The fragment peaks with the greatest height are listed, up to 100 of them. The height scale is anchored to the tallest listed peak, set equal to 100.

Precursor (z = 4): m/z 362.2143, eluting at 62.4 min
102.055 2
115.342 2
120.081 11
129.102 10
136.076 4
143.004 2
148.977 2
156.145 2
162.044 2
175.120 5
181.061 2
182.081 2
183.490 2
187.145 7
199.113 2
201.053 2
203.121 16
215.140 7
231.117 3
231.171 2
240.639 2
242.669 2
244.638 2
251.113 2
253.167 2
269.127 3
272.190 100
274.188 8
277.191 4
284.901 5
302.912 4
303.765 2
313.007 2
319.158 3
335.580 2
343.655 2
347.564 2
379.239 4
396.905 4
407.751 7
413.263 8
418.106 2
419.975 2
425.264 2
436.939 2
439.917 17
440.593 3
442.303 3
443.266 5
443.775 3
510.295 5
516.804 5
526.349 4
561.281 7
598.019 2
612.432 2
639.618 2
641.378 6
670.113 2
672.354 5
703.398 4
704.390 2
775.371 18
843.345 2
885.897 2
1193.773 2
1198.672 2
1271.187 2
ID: KERFAGVDIRVR (99%)
Molecular formula: C63H108N22O17
Calculated mass: 1444.8263 Da
Precursor error: +1.3 ppm
Intensity explained: 52%
From protein: Small ribosomal subunit protein uS9 (RPS16, P62249)
Precursor neutral mass: 1444.828 Da
Residues whose order the peaks leave open: V7-D8, I9-R10
Fragment assignments: Imm-E (102.055), Imm-F (120.081), y1 (175.120), b3-17(2+) (199.113), y4(2+) (272.190), y2 (274.188), y6(2+) (379.239), y10(3+) (396.905), y7(2+) (407.751), y3-17 (413.263), y11(3+) (439.917), y8(2+) (443.266), y9(2+) (516.804), y4-17 (526.349), y5-17 (641.378), b6-17 (672.354)

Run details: Organism: Homo sapiens. Experimental condition: material: peripheral blood mononuclear cells; clinical group: acute myeloid leukemia; extract: HLA-bound peptides (immunoprecipitation). Was there a digestion step? No, the peptides were measured without protease treatment. Peptide fragmentation: HCD.